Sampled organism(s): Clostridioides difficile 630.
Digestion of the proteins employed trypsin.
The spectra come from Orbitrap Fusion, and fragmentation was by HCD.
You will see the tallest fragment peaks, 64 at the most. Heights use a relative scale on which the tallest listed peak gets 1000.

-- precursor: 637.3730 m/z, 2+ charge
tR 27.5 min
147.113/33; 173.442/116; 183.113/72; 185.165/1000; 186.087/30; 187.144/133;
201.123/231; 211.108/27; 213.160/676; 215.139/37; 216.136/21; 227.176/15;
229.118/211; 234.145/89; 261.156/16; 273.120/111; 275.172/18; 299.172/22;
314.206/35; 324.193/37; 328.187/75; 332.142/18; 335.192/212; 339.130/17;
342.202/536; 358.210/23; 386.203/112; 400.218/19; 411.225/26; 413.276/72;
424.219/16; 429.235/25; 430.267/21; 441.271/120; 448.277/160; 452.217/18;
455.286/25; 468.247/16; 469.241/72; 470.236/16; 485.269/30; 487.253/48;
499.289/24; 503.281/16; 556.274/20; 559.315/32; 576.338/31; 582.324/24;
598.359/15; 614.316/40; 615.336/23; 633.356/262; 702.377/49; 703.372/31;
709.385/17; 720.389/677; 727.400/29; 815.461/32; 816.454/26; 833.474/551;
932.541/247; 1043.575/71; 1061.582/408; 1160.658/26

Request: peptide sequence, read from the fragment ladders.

The precursor appears at m/z 637.3730 with charge 2+; its neutral mass is 1272.731 Da.

y ladder, starting at 19.018 for water plus a proton, read from the C-terminus:
y1 147.113: +128.095 = K
y2 234.145: +87.032 = S
y3 335.192: +101.047 = T
y4 448.277: +113.085 = L/I
y5 576.338: +128.061 = Q
y6 633.356: +57.018 = G
y7 720.389: +87.033 = S
y8 833.474: +113.085 = L/I
y9 932.541: +99.067 = V
y10 1061.582: +129.041 = E
y11 1160.658: +99.076 = V
The last y ion falls 113.08 short of MH+, which corresponds to L/I

b ladder, starting at 1.007 for a proton, read from the N-terminus:
b2 213.160: +212.153 = a gap that may be L/I + V (this step gives no order)
b3 342.202: +129.042 = E
b4 441.271: +99.069 = V

LVEVISGQLTSK, calculated mass 1272.729 Da, is the peptide that was matched. The mass differences alone cannot distinguish L from I.

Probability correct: 99%
Fragment ions:
147.113: y1
234.145: y2
335.192: y3
448.277: y4
576.338: y5
633.356: y6
720.389: y7
833.474: y8
932.541: y9
1061.582: y10
1160.658: y11
213.160: b2
342.202: b3
441.271: b4
216.136: y2-H2O
430.267: y4-H2O
702.377: y7-H2O
815.461: y8-H2O
816.454: y8-NH3
1043.575: y10-H2O
324.193: b3-H2O
185.165: a2
314.206: a3
413.276: a4
183.113: internal IS-H2O
186.087: internal GQ
187.144: internal LT-CO
201.123: internal IS
211.108: internal VE-H2O
215.139: internal LT
229.118: internal VE
273.120: internal SGQ
299.172: internal GQL
328.187: internal VEV
386.203: internal ISGQ
400.218: internal GQLT
429.235: internal EVIS